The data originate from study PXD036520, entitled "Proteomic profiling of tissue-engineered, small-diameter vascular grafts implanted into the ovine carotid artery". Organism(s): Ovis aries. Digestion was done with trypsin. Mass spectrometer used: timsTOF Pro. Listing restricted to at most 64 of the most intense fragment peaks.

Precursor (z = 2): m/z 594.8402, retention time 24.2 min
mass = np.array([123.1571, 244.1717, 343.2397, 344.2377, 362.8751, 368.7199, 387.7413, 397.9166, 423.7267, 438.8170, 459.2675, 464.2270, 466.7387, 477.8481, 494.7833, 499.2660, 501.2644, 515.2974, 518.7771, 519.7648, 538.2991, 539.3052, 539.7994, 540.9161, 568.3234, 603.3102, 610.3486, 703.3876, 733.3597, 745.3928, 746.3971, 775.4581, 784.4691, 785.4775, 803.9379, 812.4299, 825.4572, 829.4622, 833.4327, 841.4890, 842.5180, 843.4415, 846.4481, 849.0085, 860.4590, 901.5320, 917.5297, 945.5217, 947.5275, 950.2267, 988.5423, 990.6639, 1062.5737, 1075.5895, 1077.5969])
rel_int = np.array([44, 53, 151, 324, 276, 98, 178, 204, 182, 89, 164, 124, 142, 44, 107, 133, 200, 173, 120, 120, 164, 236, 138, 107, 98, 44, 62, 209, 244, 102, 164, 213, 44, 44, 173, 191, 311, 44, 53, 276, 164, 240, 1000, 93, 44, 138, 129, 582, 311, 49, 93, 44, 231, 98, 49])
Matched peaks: 784.47 y7, 841.49 y8, 494.78 y9²⁺, 1075.59 y10, 538.30 y10²⁺, 846.45 b8, 423.73 b8²⁺, 945.52 b9, 785.48 y7 13C
Sequences that fit:
* LSFGGRLDVPK - high, 99%
Mods: none | Calculated mass: 1187.6663 Da | Matched intensity: 27% | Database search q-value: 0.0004